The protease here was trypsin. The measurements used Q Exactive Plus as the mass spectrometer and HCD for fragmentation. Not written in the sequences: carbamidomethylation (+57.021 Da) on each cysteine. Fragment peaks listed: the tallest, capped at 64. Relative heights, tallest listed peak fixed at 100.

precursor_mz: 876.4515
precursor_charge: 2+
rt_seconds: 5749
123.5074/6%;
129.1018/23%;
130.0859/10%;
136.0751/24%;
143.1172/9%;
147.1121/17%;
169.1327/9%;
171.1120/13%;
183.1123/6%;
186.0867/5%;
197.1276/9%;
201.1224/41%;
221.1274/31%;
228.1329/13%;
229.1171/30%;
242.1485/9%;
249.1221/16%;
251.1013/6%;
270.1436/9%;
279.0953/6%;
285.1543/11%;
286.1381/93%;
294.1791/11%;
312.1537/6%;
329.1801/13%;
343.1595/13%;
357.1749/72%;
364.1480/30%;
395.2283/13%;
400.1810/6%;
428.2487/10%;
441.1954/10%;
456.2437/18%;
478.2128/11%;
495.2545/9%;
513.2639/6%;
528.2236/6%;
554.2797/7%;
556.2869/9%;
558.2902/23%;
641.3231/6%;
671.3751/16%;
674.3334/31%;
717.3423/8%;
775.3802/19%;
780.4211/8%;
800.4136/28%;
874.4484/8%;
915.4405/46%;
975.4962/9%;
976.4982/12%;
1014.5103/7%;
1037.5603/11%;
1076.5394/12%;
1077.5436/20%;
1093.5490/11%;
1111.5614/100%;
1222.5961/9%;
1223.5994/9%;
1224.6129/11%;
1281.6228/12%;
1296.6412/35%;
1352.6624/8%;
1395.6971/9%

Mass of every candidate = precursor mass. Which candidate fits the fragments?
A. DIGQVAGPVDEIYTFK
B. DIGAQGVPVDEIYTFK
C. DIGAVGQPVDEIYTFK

Option C. b and y ion matches: 14 for A, 15 for B and 18 for C.

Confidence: highly likely
Peak identities: y1 at 147.11; y2 at 294.18; y3 at 395.23; y4 at 558.29; y5 at 671.38; y6 at 800.41; y7 at 915.44; y8 at 1014.51; y9 at 1111.56; y9^2 at 556.29; y11 at 1296.64; y12 at 1395.70; b2 at 229.12; b3 at 286.14; b4 at 357.17; b5 at 456.24; b6 at 513.26; b7 at 641.32; y1-18 at 129.10; y1-17 at 130.09; y9-18 at 1093.55; y10-17 at 1222.60; b6-18 at 495.25; a2 at 201.12; a4 at 329.18; a5 at 428.25; int IG-28 at 143.12; int PV-28 at 169.13; int IG at 171.11; int GQ at 186.09; int PV at 197.13; int TF-28 at 221.13; int GAV at 228.13; int IGA at 242.15; int TF at 249.12; int VGQ at 285.15; int PVD at 312.15; int PVDE at 441.20; int PVDEI at 554.28; int PVDEIY at 717.34; immonium Y at 136.08; y10-17 M+1 at 1223.60; y10-17 M+2 at 1224.61